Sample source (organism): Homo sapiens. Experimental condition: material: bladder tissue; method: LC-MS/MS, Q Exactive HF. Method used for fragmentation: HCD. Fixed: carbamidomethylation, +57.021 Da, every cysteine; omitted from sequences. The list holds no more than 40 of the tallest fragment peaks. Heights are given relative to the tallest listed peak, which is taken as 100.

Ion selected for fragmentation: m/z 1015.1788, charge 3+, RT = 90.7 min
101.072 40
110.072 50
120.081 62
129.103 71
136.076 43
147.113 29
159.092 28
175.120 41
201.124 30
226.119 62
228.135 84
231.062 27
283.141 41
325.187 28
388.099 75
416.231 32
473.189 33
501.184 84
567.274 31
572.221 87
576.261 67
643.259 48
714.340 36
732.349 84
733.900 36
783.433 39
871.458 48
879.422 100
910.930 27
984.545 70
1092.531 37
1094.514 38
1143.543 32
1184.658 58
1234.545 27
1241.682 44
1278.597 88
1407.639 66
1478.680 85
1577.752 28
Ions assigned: y3 416.231, y4 576.261, y6 732.349, y7 879.422, y9 1092.531, y11 1278.597, y12 1407.639, y13 1478.680, y14 1577.752, b7 871.458, b8 984.545, b10 1184.658, b11 1241.682, b13(2+) 733.900, b14(2+) 783.433, IS internal 201.124, PQ internal 226.119, QV internal 228.135, GPQ internal 283.141, PQV internal 325.187, Q immonium 101.072, H immonium 110.072, F immonium 120.081
Possible identities:
* EKKEEQVISLGPQVAEGENVFGVCHIF	98%
PTMs: only the fixed ones | Theoretical neutral mass: 3042.5121 Da | Precursor error: +0.8 ppm | Matched intensity: 63% | Cleavages seen: 13 of 26 | Precursor neutral mass: 3042.515 Da | Order not fixed by the main ion series: E1-V7, S9-L10, P12-Q13, G17-E18, N19-V20, G22-V23, H25-F27